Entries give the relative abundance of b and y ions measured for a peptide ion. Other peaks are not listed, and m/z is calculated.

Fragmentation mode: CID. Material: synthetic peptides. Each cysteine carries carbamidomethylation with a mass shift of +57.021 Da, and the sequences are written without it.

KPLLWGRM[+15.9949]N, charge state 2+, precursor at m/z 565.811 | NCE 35
> 226.155 262 b2
> 226.665 48 b4^2+
> 280.096 143 y2
> 339.239 214 b3
> 340.153 48 y5^2+
> 348.216 24 b6^2+
> 396.695 48 y6^2+
> 426.266 71 b7^2+
> 436.197 595 y3
> 452.323 690 b4
> 453.237 262 y7^2+
> 493.219 785 y4
> 499.784 428 b8^2+
> 501.763 999 y8^2+
> 638.402 357 b5
> 679.298 856 y5
> 695.424 71 b6
> 792.382 690 y6
> 851.525 95 b7
> 905.466 428 y7
> 998.560 71 b8
> 1002.519 642 y8

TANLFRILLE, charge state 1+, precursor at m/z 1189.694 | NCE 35
> 400.219 20 b4
> 547.287 20 b5
> 643.414 70 y5
> 703.389 290 b6
> 790.482 70 y6
> 816.473 90 b7
> 903.566 100 y7
> 929.557 230 b8
> 1017.609 50 y8
> 1042.641 999 b9
> 1088.646 50 y9

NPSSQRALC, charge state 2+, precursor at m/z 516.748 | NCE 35
> 179.048 450 y1
> 212.103 260 b2
> 292.133 300 y2
> 299.135 50 b3
> 324.168 60 y5^2+
> 363.170 90 y3
> 367.684 70 y6^2+
> 371.186 50 b7^2+
> 386.167 110 b4
> 411.200 160 y7^2+
> 427.728 160 b8^2+
> 459.727 999 y8^2+
> 519.271 20 y4
> 647.329 340 y5
> 670.327 50 b6
> 734.361 470 y6
> 741.364 150 b7
> 821.393 300 y7
> 854.448 799 b8

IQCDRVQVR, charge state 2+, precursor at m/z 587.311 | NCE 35
> 175.119 100 y1
> 242.150 100 b2
> 251.161 10 y4^2+
> 274.187 170 y2
> 329.211 659 y5^2+
> 337.158 20 b5^2+
> 386.725 60 y6^2+
> 402.181 120 b3
> 450.721 210 b7^2+
> 466.740 90 y7^2+
> 500.256 90 b8^2+
> 501.314 240 y4
> 517.208 120 b4
> 530.769 999 y8^2+
> 657.415 180 y5
> 673.309 90 b5
> 772.377 120 b6
> 900.436 360 b7
> 932.473 20 y7
> 999.504 380 b8

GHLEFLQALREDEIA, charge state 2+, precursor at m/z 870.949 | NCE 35
> 308.172 10 b3
> 437.214 20 b4
> 583.327 10 b10^2+
> 584.283 40 b5
> 647.849 10 b11^2+
> 697.367 50 b6
> 705.362 130 b12^2+
> 732.352 90 y6
> 769.884 999 b13^2+
> 825.425 80 b7
> 826.426 609 b14^2+
> 842.439 20 y14^2+
> 845.436 50 y7
> 896.462 40 b8
> 916.473 50 y8
> 1009.547 90 b9
> 1044.532 50 y9
> 1157.616 40 y10
> 1165.648 50 b10
> 1294.690 20 b11
> 1304.684 40 y11
> 1409.717 20 b12
> 1433.727 20 y12
> 1538.760 20 b13
> 1546.811 30 y13

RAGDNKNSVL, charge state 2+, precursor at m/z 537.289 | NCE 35
> 228.146 27 b2
> 231.170 27 y2
> 280.674 27 y5^2+
> 285.167 54 b3
> 321.670 67 b6^2+
> 378.691 324 b7^2+
> 400.194 999 b4
> 422.207 149 b8^2+
> 423.719 40 y8^2+
> 432.245 149 y4
> 459.238 40 y9^2+
> 471.741 635 b9^2+
> 514.237 419 b5
> 642.332 472 b6
> 674.383 446 y6
> 756.375 243 b7
> 843.407 95 b8
> 846.432 27 y8

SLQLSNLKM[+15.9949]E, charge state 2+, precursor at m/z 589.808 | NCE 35
> 201.123 110 b2
> 295.096 300 y2
> 325.663 20 y5^2+
> 329.182 300 b3
> 369.179 20 y6^2+
> 423.191 579 y3
> 425.721 50 y7^2+
> 442.266 390 b4
> 489.750 789 y8^2+
> 516.281 629 b9^2+
> 529.298 170 b5
> 536.275 340 y4
> 546.292 160 y9^2+
> 643.341 110 b6
> 650.318 410 y5
> 737.350 999 y6
> 756.425 539 b7
> 850.434 729 y7
> 884.520 310 b8
> 978.492 240 y8
> 1031.555 210 b9

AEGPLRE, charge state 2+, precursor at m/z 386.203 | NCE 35
> 148.060 30 y1
> 201.087 440 b2
> 258.108 70 b3
> 286.164 110 y5^2+
> 304.162 60 y2
> 312.677 20 b6^2+
> 350.685 60 y6^2+
> 355.161 10 b4
> 468.245 20 b5
> 514.298 90 y4
> 571.320 999 y5
> 624.346 50 b6

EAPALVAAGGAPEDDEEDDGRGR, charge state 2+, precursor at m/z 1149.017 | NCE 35
> 369.177 20 b4
> 388.242 20 y3
> 445.263 709 y4
> 482.261 50 b5
> 560.290 440 y5
> 581.329 70 b6
> 652.366 100 b7
> 675.317 70 y6
> 695.279 30 y12^2+
> 723.404 180 b8
> 759.309 90 y14^2+
> 780.425 80 b9
> 787.819 70 y15^2+
> 804.359 100 y7
> 823.338 70 y16^2+
> 837.446 200 b10
> 858.856 130 y17^2+
> 908.484 629 b11
> 933.402 559 y8
> 964.933 130 y19^2+
> 1000.451 30 y20^2+
> 1005.536 20 b12
> 1033.451 20 b21^2+
> 1048.429 999 y9
> 1048.978 769 y21^2+
> 1061.962 10 b22^2+
> 1084.496 749 y22^2+
> 1134.579 20 b13
> 1163.456 40 y10
> 1249.606 160 b14
> 1364.633 100 b15
> 1389.551 110 y12
> 1460.588 40 y13
> 1493.675 40 b16
> 1517.610 40 y14
> 1574.631 50 y15
> 1622.718 20 b17
> 1645.668 20 y16
> 1716.706 40 y17
> 1737.745 130 b18
> 1852.772 130 b19

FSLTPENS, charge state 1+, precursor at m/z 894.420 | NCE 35
> 446.188 999 y4
> 449.239 30 b4
> 546.292 10 b5
> 547.236 120 y5
> 660.320 50 y6
> 675.335 40 b6
> 789.378 100 b7

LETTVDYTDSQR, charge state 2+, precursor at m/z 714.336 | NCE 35
> 243.134 70 b2
> 303.178 20 y2
> 344.182 50 b3
> 390.210 60 y3
> 445.229 40 b4
> 505.237 140 y4
> 542.749 20 y9^2+
> 544.298 210 b5
> 593.273 170 y10^2+
> 606.284 280 y5
> 657.794 50 y11^2+
> 659.325 110 b6
> 769.348 240 y6
> 822.388 50 b7
> 884.374 999 y7
> 923.436 30 b8
> 983.443 210 y8
> 1038.463 60 b9
> 1084.491 140 y9
> 1125.495 20 b10
> 1185.538 200 y10
> 1253.553 20 b11